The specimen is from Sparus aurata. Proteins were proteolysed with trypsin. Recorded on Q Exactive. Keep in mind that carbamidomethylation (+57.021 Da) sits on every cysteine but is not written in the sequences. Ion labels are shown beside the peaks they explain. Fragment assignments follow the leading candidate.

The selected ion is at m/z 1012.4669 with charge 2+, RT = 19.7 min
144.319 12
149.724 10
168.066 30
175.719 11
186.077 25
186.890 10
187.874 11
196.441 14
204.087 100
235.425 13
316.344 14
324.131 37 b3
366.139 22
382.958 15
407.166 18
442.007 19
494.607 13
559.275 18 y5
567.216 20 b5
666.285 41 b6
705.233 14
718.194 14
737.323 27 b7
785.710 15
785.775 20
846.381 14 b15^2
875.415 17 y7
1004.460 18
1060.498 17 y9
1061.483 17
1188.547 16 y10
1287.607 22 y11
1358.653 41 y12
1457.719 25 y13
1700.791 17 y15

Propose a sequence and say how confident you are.
DAHNEVAVQGQCRPEADK, probability 99%

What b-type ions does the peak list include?
b3, b5, b6, b7 and b15.

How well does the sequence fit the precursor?
With a calculated m/z of 1012.4662, the error comes to +0.7 ppm.

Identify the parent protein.
Ubiquitin carboxyl-terminal hydrolase (UCHL1, A0A671YXK2), residues 138 to 155.

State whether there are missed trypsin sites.
No, none.